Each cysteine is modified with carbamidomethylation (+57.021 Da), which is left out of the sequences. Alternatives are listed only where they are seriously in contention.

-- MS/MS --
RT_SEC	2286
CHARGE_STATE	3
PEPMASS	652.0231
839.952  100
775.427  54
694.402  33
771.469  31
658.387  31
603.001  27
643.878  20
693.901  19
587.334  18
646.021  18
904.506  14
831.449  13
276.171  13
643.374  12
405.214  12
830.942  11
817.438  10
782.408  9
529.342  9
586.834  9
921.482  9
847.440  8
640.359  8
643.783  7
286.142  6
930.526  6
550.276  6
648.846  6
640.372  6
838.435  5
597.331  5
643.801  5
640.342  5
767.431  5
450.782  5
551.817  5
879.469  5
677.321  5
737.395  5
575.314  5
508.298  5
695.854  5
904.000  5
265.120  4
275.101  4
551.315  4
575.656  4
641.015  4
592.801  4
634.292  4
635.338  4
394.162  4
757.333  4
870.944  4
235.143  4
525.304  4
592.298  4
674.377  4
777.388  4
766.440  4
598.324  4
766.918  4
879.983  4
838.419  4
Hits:
1) FKEYTLASDKLEQLLR 0.99
PTMs: none; Formula: C89H144N22O27; Calculated monoisotopic mass: 1953.0571 Da; Precursor error: -4.9 ppm
Explained peaks:
int(YT): 265.120
b2: 276.171
int(EYT): 394.162
b3: 405.214
y4: 529.342
y9^2+: 551.315
y9^2+ M+1: 551.817
y10^2+: 586.834
b10^2+: 592.298
b10^2+ M+1: 592.801
y15^3+: 603.001
b11-17^2+: 640.342
y5-18: 640.372
y11^2+: 643.374
parent-18^3+: 646.021
b11^2+: 648.846
y5: 658.387
y12^2+: 693.901
y13-17^2+: 766.918
y6: 771.469
y13^2+: 775.427
b13^2+: 777.388
b6: 782.408
y14-18^2+: 830.942
y14-17^2+: 831.449
y14^2+: 839.952
y15^2+: 904.000

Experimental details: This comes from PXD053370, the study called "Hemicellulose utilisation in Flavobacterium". Organism(s): Flavobacterium sp. F52. Proteins were digested with trypsin. The peptides were measured on Orbitrap Fusion.